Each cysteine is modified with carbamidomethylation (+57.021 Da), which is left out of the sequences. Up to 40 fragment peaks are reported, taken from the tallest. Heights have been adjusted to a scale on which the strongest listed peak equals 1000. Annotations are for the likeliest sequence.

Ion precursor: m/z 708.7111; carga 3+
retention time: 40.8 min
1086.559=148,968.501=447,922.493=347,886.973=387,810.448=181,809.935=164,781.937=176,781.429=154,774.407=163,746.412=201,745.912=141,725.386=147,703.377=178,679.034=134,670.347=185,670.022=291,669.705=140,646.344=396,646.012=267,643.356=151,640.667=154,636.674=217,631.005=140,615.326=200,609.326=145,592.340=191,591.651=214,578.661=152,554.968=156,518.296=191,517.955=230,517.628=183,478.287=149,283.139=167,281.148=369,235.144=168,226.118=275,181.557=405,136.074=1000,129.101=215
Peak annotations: 136.074 -> imm. Y; 281.148 -> y_2; 283.139 -> int GPQ; 478.287 -> b_4; 643.356 -> b_11^2; 781.429 -> b_13^2; 781.937 -> b_13^2 iso1; 809.935 -> b_14^2; 922.493 -> b_16^2
Sequences that fit: {"ARLHGKTTYEKYLGPQYV": "good, 90%"}
Mods: none
Molecular formula: C98H150N26O27
Precursor mass error: -2.3 ppm
Backbone bonds with an ion: 5 of 17
Protein: Lactotransferrin (LTF, P02788)
Location: 670-687
Species: Homo sapiens
Stretches of unproven order: A1-H4, G5-K11, Y12-L13, P15-Q16, Y17-V18

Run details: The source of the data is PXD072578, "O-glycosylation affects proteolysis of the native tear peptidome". Source organism: Homo sapiens. Sample details: material: tear fluid; extract: endogenous peptides (10 kDa filtrate). No enzymatic digestion preceded the measurement of these peptides. MS2 spectra: HCD, acquired on Orbitrap Eclipse.